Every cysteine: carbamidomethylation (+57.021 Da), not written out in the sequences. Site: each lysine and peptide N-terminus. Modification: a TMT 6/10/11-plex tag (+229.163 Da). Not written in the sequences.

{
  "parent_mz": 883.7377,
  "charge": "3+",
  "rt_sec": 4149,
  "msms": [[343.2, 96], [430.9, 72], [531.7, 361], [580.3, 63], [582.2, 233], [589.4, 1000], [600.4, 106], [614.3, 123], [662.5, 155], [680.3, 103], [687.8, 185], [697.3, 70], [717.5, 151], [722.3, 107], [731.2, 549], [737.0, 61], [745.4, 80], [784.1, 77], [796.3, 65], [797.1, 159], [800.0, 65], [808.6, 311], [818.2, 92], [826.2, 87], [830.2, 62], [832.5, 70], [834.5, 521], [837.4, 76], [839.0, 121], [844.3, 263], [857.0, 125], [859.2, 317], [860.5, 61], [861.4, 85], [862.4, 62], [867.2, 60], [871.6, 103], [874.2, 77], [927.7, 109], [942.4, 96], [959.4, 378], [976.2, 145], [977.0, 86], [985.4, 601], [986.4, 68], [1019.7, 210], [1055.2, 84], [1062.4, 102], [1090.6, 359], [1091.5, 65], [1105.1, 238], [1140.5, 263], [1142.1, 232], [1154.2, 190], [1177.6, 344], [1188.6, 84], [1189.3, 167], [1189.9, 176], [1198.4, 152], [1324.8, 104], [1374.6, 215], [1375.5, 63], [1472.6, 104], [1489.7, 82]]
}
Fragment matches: y_3 = 343.2, b_4++ = 430.9, b_10+++ or b_6++ = 531.7, y_6-H3PO4 = 582.2, b_7++ = 589.4, y_11-H3PO4++ = 614.3, y_6 = 680.3, y_12-H3PO4++ = 687.8, y_7-H3PO4 = 697.3, b_9-H2O++ = 722.3, b_9++ or b_3 = 731.2, y_13-H3PO4++ = 745.4, b_10++ = 797.1, a_4 = 832.5, y_8-H3PO4 = 844.3, b_4 = 860.5, b_12++ = 927.7, y_8 = 942.4, y_9-H3PO4 or y_16++ = 959.4, b_13++ = 985.4, b_6 = 1062.4, b_17-H3PO4++ = 1140.5, b_16++ = 1154.2, b_7 = 1177.6, y_10 = 1188.6, b_17++ = 1189.9, b_8 = 1324.8, y_12-H3PO4 = 1374.6, y_12-H3PO4 13C = 1375.5, y_12 = 1472.6, y_13-H3PO4 = 1489.7
What it could be:
#1 SKGESDDFHMDFDS(+79.97)AVAPR [99%]
Modifications: phosphorylation on S14 | Monoisotopic mass: 2648.1984 Da | Precursor mass error: -2.7 ppm | Intensity explained: 58% | Bond coverage: 11 of 18 | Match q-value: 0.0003 | Protein: DNA topoisomerase 2-alpha (TOP2A, P11388) | Organism: Homo sapiens | Order not fixed by the main ion series: S1-E4, S5-D6, S14-V16, P18-R19

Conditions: organism=Homo sapiens. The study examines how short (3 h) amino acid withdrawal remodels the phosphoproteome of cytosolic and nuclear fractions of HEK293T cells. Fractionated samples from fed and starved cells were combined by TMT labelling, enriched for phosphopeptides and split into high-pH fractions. Sample details: strain: HEK293T; material: cells; extract: phosphopeptide enrichment (Fe-NTA); fraction: 5. Proteolysis was carried out with trypsin. The spectra come from Orbitrap Fusion Lumos, and fragmentation was by CID. Expect fragment mass errors of up to 0.5 m/z.